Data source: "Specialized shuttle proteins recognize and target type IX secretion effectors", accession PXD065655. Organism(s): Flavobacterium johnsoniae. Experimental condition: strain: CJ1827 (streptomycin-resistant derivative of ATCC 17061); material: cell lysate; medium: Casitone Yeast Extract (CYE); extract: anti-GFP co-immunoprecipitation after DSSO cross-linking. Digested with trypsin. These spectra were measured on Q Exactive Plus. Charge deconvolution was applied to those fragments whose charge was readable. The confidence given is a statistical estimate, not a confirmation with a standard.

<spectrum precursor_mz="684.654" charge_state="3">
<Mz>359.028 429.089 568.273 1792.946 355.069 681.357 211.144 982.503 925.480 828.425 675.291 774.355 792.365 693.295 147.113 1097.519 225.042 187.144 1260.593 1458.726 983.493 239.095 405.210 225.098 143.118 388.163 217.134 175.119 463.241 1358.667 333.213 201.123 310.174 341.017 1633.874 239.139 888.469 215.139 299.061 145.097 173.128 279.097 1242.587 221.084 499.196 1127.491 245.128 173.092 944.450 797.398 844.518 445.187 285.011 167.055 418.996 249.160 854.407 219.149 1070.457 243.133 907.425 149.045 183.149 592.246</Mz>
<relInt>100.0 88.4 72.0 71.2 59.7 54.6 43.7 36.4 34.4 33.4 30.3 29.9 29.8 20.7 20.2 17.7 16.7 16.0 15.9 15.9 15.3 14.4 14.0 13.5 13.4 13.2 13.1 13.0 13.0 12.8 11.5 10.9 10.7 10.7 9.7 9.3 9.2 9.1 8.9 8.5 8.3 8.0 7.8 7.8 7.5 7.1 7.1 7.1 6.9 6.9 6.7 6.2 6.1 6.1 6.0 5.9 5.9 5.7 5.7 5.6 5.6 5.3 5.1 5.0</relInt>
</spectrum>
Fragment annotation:
175.119	y1
225.098	b2
388.163	b3
405.210	y3
445.187	b4
463.241	y7^2+
568.273	y4
592.246	b5
675.291	b6-H2O
681.357	y5
693.295	b6
774.355	b7-H2O
792.365	b7
828.425	y6
925.480	y7
982.503	y8
1070.457	b9
1097.519	y9
1127.491	b10
1242.587	y10-H2O
1260.593	y10
Candidate peptides:
- SHYGFTVYDGPFLYTER (secure)
Calculated mass: 2050.9425 Da
Backbone bonds with an ion: 14 of 16
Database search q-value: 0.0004
Source protein: DUF1349 domain-containing protein (BKM63_19145, A0A1J7BN03)
Residues: 56-72
Neutral mass: 2050.940 Da